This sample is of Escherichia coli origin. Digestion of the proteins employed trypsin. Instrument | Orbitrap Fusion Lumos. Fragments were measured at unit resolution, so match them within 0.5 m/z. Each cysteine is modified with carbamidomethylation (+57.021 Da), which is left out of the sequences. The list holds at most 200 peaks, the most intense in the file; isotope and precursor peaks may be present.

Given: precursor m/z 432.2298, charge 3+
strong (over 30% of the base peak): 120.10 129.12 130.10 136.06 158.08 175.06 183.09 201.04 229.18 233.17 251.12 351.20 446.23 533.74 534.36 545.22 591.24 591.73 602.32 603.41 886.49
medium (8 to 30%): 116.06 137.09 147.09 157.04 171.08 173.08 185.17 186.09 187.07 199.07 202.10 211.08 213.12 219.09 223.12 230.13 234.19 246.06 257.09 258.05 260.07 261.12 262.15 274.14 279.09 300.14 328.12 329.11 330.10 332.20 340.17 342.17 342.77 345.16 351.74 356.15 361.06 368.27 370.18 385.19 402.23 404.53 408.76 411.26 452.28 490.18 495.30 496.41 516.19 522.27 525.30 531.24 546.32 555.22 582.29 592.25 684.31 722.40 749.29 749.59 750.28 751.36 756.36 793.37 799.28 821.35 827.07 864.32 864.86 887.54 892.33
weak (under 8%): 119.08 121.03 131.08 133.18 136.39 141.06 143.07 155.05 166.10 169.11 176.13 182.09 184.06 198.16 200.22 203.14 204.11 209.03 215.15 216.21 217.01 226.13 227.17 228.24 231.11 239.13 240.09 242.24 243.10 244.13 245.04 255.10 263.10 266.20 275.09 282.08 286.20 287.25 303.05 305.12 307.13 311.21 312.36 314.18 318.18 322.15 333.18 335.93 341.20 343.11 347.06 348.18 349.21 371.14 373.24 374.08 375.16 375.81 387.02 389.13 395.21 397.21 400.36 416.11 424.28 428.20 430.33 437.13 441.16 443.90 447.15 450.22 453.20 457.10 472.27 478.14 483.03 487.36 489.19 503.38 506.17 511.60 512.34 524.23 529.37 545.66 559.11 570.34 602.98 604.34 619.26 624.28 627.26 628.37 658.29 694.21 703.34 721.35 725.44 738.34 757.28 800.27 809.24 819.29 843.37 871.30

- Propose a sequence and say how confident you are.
  LDYSDRVTVAR
ID confidence: firm

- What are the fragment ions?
  - y1, 175.06
- imm. Y, 136.06
- y9++, 533.74
- y6++, 351.20
- y10++, 591.24
- b2, 229.18
- a2, 201.04
- y4, 446.23
- y5, 545.22
- y8++, 452.28
- b6, 750.28
- b2-H2O, 211.08
- y2, 246.06
- y3, 345.16
- y7++, 408.76
- y4 iso1, 447.15

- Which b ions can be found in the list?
  b2 and b6.

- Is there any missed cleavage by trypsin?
  1 altogether: after R6.